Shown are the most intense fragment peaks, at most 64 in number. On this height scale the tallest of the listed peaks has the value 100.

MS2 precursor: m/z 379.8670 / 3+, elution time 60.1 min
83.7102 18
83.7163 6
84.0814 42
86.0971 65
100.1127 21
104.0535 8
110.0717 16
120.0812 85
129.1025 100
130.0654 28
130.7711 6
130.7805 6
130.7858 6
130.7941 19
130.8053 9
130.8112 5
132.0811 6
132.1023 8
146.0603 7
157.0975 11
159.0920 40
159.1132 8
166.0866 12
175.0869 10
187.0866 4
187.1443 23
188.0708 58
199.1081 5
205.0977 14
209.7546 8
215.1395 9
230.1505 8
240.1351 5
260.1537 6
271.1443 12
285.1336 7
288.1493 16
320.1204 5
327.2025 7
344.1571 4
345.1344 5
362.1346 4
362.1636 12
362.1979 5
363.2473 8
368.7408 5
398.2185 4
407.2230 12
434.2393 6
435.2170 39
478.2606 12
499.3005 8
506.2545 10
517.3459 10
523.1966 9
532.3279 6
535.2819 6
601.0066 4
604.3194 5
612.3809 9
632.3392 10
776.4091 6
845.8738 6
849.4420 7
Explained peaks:
ion	m/z
y1+ +W	205.10
y3+ +KT	434.24
y4+ +T	535.28
y5+ +P	632.34
b2+ +RM	288.15
b3+ +F	435.22
b4+ +A	506.25
y1-H2O+	187.09
a2+	260.15
a3+	407.22
a4+	478.26
internal PTK	327.20
imm(K-NH3)	84.08
imm(M)	104.05
imm(F)	120.08
imm(W)	159.09
Assignment: RMFAPTKTW
Confidence: 0.99
Next best: none found
Molecular formula: C53H80N14O12S
Theoretical neutral mass: 1136.5801 Da
Error: -0.8 ppm
Explained intensity: 34%
Cleavages seen: 6 of 8
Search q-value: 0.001
Protein match: Large ribosomal subunit protein uL4 (RPL4, P36578)
Organism: Homo sapiens
Neutral mass: 1136.579 Da
Residues whose order the peaks leave open: R1-M2, K7-T8

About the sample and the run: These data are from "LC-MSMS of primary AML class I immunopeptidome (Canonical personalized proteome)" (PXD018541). In terms of species, the sample is from Homo sapiens. Sample conditions: material: leukemic blasts; clinical group: acute myeloid leukemia; extract: MHC class I peptides. No protease digestion was performed before the peptides were measured. The mass spectrometer used for acquisition was Q Exactive HF.